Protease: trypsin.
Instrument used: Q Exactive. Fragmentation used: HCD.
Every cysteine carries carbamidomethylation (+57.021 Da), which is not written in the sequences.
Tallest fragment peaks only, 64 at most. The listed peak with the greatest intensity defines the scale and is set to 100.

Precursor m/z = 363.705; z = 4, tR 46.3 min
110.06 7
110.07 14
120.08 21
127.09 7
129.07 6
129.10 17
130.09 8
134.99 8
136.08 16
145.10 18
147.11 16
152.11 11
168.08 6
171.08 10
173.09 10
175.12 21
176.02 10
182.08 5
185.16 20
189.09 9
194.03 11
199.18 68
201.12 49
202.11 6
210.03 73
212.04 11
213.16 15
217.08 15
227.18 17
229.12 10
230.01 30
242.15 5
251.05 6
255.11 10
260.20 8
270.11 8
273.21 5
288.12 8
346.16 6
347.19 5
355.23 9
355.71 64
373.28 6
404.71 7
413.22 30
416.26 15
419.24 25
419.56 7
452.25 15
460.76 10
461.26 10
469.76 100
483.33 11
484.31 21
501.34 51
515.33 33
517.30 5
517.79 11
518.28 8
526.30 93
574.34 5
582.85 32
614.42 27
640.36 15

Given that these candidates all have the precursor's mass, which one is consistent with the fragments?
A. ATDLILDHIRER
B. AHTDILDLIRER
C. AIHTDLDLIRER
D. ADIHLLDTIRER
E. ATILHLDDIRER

Answer: A
The b and y ions that match come to 9 for A, 1 for B, 1 for C, 1 for D and 3 for E.

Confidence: 99%
What each peak is:
  110.07 imm H
  145.10 a2
  173.09 b2
  175.12 y1
  270.11 b3-H2O
  288.12 b3
  347.19 y5-NH3^2
  355.71 y5^2
  404.71 y6-NH3^2
  413.22 y6^2
  460.76 y7-H2O^2
  461.26 y7-H2O^2 isotope
  469.76 y7^2
  517.30 y8-H2O^2
  517.79 y8-NH3^2
  526.30 y8^2
  574.34 y9-NH3^2
  582.85 y9^2
  640.36 y10^2